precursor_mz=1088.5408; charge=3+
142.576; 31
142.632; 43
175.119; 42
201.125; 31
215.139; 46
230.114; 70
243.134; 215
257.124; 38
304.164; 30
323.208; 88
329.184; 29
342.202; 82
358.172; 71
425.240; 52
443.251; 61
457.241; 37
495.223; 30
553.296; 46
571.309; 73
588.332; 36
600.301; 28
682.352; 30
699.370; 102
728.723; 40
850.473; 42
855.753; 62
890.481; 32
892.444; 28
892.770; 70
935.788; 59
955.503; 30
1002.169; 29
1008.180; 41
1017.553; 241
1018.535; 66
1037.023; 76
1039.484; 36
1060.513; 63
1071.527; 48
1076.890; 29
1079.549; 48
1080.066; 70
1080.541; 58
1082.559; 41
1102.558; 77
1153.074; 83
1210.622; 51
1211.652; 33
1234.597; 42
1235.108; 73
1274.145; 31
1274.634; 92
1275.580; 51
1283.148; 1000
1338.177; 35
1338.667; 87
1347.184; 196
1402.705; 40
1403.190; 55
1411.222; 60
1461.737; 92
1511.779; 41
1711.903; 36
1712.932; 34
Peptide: IEVTQQPYTMYMSQKEAAKADRFIQMR, probable, 90%
Modifications: none | Theoretical neutral mass: 3262.5937 Da | Error: +2.1 ppm | Matched intensity: 31% | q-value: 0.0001 | From protein: Trypsin-like protein serine protease typically periplasmic contain C-terminal PDZ domain-like protein (Amuc_0670, B2UPX2) | Residues: 492-518 | Organism: Akkermansia muciniphila | Order not fixed by the main ion series: I1-E2, M12-D21, R22-M26
Annotation:
| m/z | ion |
|---|---|
| 175.119 | y1 |
| 201.125 | internal-VT |
| 215.139 | a2 |
| 230.114 | internal-TQ |
| 243.134 | b2 |
| 257.124 | internal-QQ |
| 329.184 | internal-VTQ |
| 342.202 | b3 |
| 358.172 | internal-TQQ |
| 425.240 | b4-H2O |
| 443.251 | b4 |
| 457.241 | internal-VTQQ |
| 553.296 | b5-H2O |
| 571.309 | b5 |
| 699.370 | b6 |
| 850.473 | y6 |
| 955.503 | y16²⁺ |
| 1018.535 | y8-H2O |
| 1037.023 | y17²⁺ |
| 1102.558 | y18²⁺ |
| 1153.074 | y19²⁺ |
| 1234.597 | y20²⁺ |
| 1235.108 | y20²⁺ M+1 |

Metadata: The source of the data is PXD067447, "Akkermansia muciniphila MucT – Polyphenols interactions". The sample originates from Akkermansia muciniphila ATCC BAA-835. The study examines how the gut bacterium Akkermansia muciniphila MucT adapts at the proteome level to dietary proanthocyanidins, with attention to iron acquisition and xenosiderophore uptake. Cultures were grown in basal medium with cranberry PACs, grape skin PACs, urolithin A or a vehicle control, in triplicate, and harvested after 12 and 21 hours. The sample: strain: MucT (ATCC BAA-835); material: cells; medium: basal medium; treatment: vehicle control; time: 12 h. Proteins were proteolysed with trypsin. Mass spectrometer Orbitrap Exploris 480, fragmentation HCD.